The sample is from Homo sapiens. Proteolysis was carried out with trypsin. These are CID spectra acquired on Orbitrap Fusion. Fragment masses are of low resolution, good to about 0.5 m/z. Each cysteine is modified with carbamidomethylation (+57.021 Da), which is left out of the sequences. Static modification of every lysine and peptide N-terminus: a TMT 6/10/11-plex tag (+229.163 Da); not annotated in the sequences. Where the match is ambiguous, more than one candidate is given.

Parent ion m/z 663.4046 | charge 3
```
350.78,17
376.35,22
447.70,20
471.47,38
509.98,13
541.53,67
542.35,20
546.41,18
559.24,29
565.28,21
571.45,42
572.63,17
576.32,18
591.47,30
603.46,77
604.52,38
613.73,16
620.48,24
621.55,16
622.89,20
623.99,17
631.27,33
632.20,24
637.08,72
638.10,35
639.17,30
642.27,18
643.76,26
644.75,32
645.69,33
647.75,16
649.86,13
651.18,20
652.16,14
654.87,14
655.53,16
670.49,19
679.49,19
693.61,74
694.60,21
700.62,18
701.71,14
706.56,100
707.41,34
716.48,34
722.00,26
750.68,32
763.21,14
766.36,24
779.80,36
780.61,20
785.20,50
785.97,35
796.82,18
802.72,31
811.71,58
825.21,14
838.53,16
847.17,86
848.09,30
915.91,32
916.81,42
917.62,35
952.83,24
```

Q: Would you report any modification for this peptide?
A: No, none to report.

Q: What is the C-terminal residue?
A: Lysine, K.

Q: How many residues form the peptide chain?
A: 12 amino acid residues.

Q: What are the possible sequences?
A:
* KLPPSCMIGGIK 0.99

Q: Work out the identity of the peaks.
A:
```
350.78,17 b2++
376.35,22 y1
447.70,20 ?
471.47,38 ?
509.98,13 ?
541.53,67 ?
542.35,20 ?
546.41,18 y3
559.24,29 ?
565.28,21 ?
571.45,42 b6++
572.63,17 ?
576.32,18 ?
591.47,30 ?
603.46,77 y4
604.52,38 y4 isotope
613.73,16 ?
620.48,24 ?
621.55,16 ?
622.89,20 ?
623.99,17 ?
631.27,33 ?
632.20,24 ?
637.08,72 b7++
638.10,35 ?
639.17,30 ?
642.27,18 ?
643.76,26 ?
644.75,32 y10++
645.69,33 ?
647.75,16 ?
649.86,13 ?
651.18,20 ?
652.16,14 ?
654.87,14 ?
655.53,16 ?
670.49,19 ?
679.49,19 ?
693.61,74 b8++
694.60,21 ?
700.62,18 b2
701.71,14 ?
706.56,100 ?
707.41,34 ?
716.48,34 y5
722.00,26 b9++
750.68,32 b10++
763.21,14 ?
766.36,24 ?
779.80,36 ?
780.61,20 ?
785.20,50 ?
785.97,35 ?
796.82,18 ?
802.72,31 ?
811.71,58 ?
825.21,14 ?
838.53,16 ?
847.17,86 ?
848.09,30 ?
915.91,32 ?
916.81,42 ?
917.62,35 ?
952.83,24 ?
```

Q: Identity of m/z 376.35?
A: m/z 376.35: y1, the last residue (K), charge 1+.

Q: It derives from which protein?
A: Inactive tyrosine-protein kinase PEAK1 (PEAK1, Q9H792), residues 191 to 202.